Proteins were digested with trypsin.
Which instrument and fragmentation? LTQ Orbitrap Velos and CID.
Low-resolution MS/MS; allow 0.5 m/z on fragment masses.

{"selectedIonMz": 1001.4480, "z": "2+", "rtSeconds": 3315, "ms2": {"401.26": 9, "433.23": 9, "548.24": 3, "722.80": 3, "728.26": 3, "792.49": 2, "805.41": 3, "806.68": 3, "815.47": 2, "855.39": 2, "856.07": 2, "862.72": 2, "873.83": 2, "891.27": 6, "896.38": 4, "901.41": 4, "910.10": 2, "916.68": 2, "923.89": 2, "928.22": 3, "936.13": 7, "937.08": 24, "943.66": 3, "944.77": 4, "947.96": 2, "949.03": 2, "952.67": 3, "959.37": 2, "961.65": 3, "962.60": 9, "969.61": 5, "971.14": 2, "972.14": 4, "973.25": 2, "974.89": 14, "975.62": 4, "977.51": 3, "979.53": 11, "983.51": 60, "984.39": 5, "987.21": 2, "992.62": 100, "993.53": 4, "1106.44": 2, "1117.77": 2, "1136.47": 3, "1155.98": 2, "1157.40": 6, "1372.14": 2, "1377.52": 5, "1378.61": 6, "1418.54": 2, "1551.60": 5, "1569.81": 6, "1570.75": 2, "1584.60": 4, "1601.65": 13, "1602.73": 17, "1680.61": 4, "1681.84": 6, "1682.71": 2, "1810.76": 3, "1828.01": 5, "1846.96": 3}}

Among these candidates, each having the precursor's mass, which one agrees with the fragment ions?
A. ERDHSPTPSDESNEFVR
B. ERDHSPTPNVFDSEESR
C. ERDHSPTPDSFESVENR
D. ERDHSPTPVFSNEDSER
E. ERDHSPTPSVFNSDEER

Candidate E. A count of matched b and y ions gives 6 for A, 7 for B, 8 for C, 8 for D and 12 for E.

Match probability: 99%
Explained peaks: 433.23 -> y3 +EER, 548.24 -> y4 +D, 896.38 -> y7 +FNS, 1377.52 -> y12, 1601.65 -> y14 +HS, 937.08 -> y16++ +RD, 401.26 -> b3 +ERD, 1106.44 -> b10, 1569.81 -> b14, 977.51 -> y8-H2O, 1584.60 -> y14-NH3, 805.41 -> b7-H2O, 1551.60 -> b14-H2O, 1680.61 -> b15-H2O, 1681.84 -> b15-NH3, 1810.76 -> b16-NH3, 979.53 -> a9, 992.62 -> precursor-H2O++, 1570.75 -> b14 isotope, 1682.71 -> b15-NH3 isotope